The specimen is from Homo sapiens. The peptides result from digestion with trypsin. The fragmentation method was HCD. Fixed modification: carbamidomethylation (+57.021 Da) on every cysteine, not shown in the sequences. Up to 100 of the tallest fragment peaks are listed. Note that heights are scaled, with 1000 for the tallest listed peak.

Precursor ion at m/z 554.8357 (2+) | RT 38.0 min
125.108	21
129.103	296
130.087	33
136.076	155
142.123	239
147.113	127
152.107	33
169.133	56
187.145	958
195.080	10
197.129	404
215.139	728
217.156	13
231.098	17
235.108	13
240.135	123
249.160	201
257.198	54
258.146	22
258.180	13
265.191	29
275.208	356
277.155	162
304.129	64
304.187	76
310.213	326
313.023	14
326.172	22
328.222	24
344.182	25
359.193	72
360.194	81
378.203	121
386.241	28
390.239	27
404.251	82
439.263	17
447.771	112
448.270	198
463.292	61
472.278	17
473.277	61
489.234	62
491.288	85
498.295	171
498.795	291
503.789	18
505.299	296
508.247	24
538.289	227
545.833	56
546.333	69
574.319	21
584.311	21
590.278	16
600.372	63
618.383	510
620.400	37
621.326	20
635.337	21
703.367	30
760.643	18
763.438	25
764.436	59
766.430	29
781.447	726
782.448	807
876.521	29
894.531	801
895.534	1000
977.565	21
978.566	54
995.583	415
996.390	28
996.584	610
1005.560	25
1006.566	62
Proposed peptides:
1. ITLYLTEKK, secure
Modifications: none | Theoretical neutral mass: 1107.6540 Da | Matched intensity: 65% | Bonds covered: 8 of 8 | Observed mass: 1107.657 Da
Assigned peaks:
ion	m/z
y1-H2O	129.103
y1-NH3	130.087
imm Y	136.076
y1	147.113
a2	187.145
b2-H2O	197.129
b2	215.139
int TE	231.098
int EK-H2O	240.135
int LY-CO	249.160
y2-H2O	257.198
int EK	258.146
y2-NH3	258.180
y2	275.208
int LY	277.155
b3-H2O	310.213
int LTE-H2O	326.172
b3	328.222
int LTE	344.182
int TEK	359.193
int TLY-H2O	360.194
int TLY	378.203
y3-H2O	386.241
int LYL	390.239
y3	404.251
y7^2	447.771
a4	463.292
int LTEK	472.278
b4-H2O	473.277
b4	491.288
y8^2	498.295
y4	505.299
precursor-H2O^2	545.833
precursor-H2O^2 13C	546.333
y5-H2O	600.372
y5	618.383
y6-H2O	763.438
y6	781.447
y7-H2O	876.521
y7	894.531
y8-H2O	977.565
y8	995.583